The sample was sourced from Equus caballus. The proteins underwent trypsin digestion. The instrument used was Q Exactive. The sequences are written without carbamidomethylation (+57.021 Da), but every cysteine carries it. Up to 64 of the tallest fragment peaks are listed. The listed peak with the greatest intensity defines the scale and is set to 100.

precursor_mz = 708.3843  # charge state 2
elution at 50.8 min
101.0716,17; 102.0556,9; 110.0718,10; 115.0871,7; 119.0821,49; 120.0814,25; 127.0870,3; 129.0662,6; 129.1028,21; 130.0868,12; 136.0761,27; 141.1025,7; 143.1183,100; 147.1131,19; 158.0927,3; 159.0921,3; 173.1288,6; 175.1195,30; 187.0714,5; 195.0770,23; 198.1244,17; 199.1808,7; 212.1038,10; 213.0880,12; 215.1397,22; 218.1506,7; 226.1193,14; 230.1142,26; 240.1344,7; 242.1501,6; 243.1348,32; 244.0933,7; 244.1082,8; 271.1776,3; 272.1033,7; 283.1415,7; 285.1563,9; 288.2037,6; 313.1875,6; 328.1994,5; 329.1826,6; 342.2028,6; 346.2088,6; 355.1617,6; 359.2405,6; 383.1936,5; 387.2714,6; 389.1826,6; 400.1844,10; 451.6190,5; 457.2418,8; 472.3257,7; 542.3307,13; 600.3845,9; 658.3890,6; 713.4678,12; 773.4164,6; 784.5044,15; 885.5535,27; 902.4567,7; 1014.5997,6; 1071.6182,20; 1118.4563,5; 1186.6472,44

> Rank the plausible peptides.
TQDGETALQLAIR, probability 99%

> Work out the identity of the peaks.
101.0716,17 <Imm-Q>; 102.0556,9 <Imm-E>; 110.0718,10 <none>; 115.0871,7 <none>; 119.0821,49 <none>; 120.0814,25 <none>; 127.0870,3 <none>; 129.0662,6 <none>; 129.1028,21 <none>; 130.0868,12 <none>; 136.0761,27 <none>; 141.1025,7 <none>; 143.1183,100 <none>; 147.1131,19 <none>; 158.0927,3 <y1-NH3>; 159.0921,3 <none>; 173.1288,6 <none>; 175.1195,30 <y1>; 187.0714,5 <none>; 195.0770,23 <none>; 198.1244,17 <none>; 199.1808,7 <none>; 212.1038,10 <b2-H2O>; 213.0880,12 <b2-NH3>; 215.1397,22 <none>; 218.1506,7 <none>; 226.1193,14 <none>; 230.1142,26 <b2>; 240.1344,7 <none>; 242.1501,6 <none>; 243.1348,32 <none>; 244.0933,7 <none>; 244.1082,8 <none>; 271.1776,3 <y2-NH3>; 272.1033,7 <none>; 283.1415,7 <none>; 285.1563,9 <none>; 288.2037,6 <y2>; 313.1875,6 <internal ALQ>; 328.1994,5 <none>; 329.1826,6 <none>; 342.2028,6 <none>; 346.2088,6 <none>; 355.1617,6 <none>; 359.2405,6 <y3>; 383.1936,5 <none>; 387.2714,6 <none>; 389.1826,6 <none>; 400.1844,10 <none>; 451.6190,5 <none>; 457.2418,8 <none>; 472.3257,7 <y4>; 542.3307,13 <none>; 600.3845,9 <y5>; 658.3890,6 <none>; 713.4678,12 <y6>; 773.4164,6 <none>; 784.5044,15 <y7>; 885.5535,27 <y8>; 902.4567,7 <none>; 1014.5997,6 <y9>; 1071.6182,20 <y10>; 1118.4563,5 <none>; 1186.6472,44 <y11>

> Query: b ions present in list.
b2.